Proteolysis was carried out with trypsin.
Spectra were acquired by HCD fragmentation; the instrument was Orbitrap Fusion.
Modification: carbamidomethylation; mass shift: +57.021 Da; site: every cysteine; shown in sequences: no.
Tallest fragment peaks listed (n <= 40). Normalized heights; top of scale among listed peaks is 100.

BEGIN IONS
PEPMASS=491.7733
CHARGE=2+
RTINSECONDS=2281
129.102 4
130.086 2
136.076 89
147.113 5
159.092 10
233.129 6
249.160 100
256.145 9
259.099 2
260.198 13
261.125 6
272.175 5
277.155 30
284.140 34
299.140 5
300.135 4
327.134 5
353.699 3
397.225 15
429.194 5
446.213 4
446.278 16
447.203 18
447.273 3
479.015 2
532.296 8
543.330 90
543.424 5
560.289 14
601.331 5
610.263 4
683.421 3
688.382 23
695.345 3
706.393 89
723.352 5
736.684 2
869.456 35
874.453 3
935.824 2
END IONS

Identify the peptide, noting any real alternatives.
LYYPWIK (very strong, 99%)

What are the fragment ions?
{"249.160": "a2", "543.330": "y4", "706.393": "y5", "136.076": "imm(Y)", "869.456": "y6", "284.140": "int PW", "277.155": "b2", "447.203": "int YPW", "446.278": "y3", "397.225": "int PWI", "560.289": "int YPWI", "260.198": "y2", "159.092": "imm(W)", "256.145": "int PW-CO", "261.125": "int YP", "233.129": "int YP-CO", "147.113": "y1", "327.134": "int YY", "723.352": "b5", "299.140": "int YY-CO", "129.102": "y1-H2O", "610.263": "int YYPW", "353.699": "y5 2+", "130.086": "y1-NH3"}

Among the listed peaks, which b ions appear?
b2 and b5.

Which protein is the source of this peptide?
Phage tail sheath protein (FEAC_28460, A0A0D8FR14), residues 316 to 322.

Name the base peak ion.
At m/z 249.160 the ion is a2, which denotes the first 2 residues (LY), charge 1+, minus CO.